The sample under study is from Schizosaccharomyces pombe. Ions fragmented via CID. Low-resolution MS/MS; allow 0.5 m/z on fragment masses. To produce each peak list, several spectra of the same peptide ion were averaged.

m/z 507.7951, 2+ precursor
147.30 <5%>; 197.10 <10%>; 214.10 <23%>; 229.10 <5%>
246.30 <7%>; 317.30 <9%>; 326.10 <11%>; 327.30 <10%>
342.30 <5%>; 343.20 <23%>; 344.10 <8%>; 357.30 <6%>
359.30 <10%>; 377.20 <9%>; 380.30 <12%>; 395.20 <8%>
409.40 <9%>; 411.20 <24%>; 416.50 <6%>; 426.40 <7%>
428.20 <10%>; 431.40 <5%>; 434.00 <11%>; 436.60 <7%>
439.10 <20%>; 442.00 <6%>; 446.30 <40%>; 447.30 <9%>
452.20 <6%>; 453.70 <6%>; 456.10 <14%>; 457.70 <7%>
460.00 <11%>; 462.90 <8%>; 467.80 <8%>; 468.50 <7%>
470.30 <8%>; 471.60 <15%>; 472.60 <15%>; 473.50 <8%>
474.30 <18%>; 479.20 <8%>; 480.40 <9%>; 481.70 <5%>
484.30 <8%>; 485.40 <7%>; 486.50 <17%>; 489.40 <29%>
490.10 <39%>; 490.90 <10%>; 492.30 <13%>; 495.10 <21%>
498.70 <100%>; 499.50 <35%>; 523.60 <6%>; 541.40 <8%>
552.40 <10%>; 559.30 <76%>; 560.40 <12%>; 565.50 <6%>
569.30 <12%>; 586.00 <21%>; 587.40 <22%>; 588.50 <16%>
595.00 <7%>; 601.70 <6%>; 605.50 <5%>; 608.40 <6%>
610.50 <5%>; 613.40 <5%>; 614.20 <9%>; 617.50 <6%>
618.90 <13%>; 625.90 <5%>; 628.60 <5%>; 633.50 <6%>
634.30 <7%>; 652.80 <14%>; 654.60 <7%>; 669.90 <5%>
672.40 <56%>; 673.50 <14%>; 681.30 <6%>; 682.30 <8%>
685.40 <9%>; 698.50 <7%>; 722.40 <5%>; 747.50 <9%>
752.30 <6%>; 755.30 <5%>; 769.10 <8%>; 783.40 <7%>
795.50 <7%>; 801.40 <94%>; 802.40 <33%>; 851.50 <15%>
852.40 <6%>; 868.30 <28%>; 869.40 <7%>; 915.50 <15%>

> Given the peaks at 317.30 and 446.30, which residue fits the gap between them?
gap=129.00; residue=glutamate (E); residue mass=129.04

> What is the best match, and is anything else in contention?
VNELLEAVK
Match confidence: high, 99%

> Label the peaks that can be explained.
197.10 (b2-NH3) | 214.10 (b2) | 229.10 (y2-NH3) | 246.30 (y2) | 317.30 (y3) | 326.10 (b3-NH3) | 343.20 (b3) | 428.20 (y4-H2O or a4) | 439.10 (b4-NH3) | 446.30 (y4) | 447.30 (y4 iso1) | 498.70 (parent-H2O++) | 559.30 (y5) | 560.40 (y5 iso1) | 569.30 (b5) | 672.40 (y6) | 673.50 (y6 iso1) | 681.30 (b6-NH3) | 752.30 (b7-NH3) | 783.40 (y7-H2O) | 801.40 (y7) | 802.40 (y7 iso1) | 851.50 (b8-NH3) | 852.40 (b8-NH3 iso1) | 915.50 (y8)

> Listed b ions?
b2, b3 and b5.